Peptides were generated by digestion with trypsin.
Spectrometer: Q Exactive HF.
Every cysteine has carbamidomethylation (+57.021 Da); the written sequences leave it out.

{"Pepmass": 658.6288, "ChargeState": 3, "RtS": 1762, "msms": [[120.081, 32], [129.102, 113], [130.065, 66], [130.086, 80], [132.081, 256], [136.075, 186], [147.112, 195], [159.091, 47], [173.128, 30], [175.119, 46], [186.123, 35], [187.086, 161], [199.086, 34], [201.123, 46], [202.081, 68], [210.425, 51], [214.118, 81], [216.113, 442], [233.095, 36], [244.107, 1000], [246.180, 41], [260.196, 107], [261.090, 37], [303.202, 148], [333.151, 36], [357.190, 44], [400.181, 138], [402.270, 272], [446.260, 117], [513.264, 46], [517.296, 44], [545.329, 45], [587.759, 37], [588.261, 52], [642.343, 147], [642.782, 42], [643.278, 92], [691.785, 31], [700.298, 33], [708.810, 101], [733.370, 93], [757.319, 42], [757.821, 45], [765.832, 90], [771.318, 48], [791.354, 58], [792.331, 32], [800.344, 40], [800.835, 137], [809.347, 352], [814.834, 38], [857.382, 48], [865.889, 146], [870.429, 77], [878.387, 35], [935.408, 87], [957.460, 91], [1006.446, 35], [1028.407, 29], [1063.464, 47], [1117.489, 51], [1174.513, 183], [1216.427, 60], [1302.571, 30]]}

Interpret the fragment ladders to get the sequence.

With m/z 658.6288 and charge 3+, the precursor has a neutral mass of 1972.865 Da.

Beginning at water plus a proton (19.018), read the y ions from the C-terminus:
y1 147.112: +128.094 = K
y2 246.180: +99.068 = V
y3 303.202: +57.022 = G
y4 402.270: +99.068 = V
y5 517.296: +115.026 = D
y7 733.370: +216.074 = a gap, perhaps D + T, or E + S
y8 870.429: +137.059 = H
y9 957.460: +87.031 = S
y10 1117.489: +160.029 = C(+57.02)
y11 1174.513: +57.024 = G
y12 1302.571: +128.058 = Q
Last y ion to whole peptide (MH+): 671.30 = a stretch that the mass alone does not identify

Take a proton (1.007) as the start and read the b series from the N-terminus:
b2 244.107: +243.100 = a gap, perhaps D + Q, or E + N, or G + W
b3 357.190: +113.083 = L/I
b? 857.382: +500.192 = a stretch that the mass alone does not identify

Given the precursor mass, the b ion at 357.190 and the y ion at 1302.571 break bonds that are 315.12 apart: a gap, perhaps E + W

Reading, N- to C-terminus: <243.100>L<315.12>QGCSH<216.074>DVGVK (unresolved stretches are given as masses). I and L are not distinguished.

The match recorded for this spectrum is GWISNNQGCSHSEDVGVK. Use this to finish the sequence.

Gap 243.100 -> GW (243.101)
Gap 315.12 -> SNN (315.118)
Gap 216.074 -> SE (216.075)
The whole peptide comes to 1972.870 Da, against 1972.865 measured.

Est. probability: 99%
Fragment matches: 129.102 [y1-18], 130.086 [y1-17], 147.112 [y1], 159.091 [W immonium], 173.128 [internal IS-28], 201.123 [internal IS], 202.081 [internal SN], 216.113 [a2], 244.107 [b2], 246.180 [y2], 303.202 [y3], 357.190 [b3], 402.270 [y4], 517.296 [y5], 587.759 [y11^2], 588.261 [y11^2 M+1], 642.782 [y12-18^2], 643.278 [y12-17^2], 700.298 [y13-17^2], 708.810 [y13^2], 733.370 [y7], 757.319 [y14-17^2], 757.821 [y14-17^2 M+1], 765.832 [y14^2], 800.344 [y15-18^2], 800.835 [y15-17^2], 809.347 [y15^2], 857.382 [b8], 865.889 [y16^2], 870.429 [y8], 957.460 [y9], 1117.489 [y10], 1174.513 [y11], 1302.571 [y12]
Likely interfering peptide: METSSTNYGAGSGSSSYYK, charge 3, m/z 659.61; its peaks: 261.090 [b2], 791.354 [y7], 878.387 [y8], 935.408 [y9], 1006.446 [y10], 1063.464 [y11]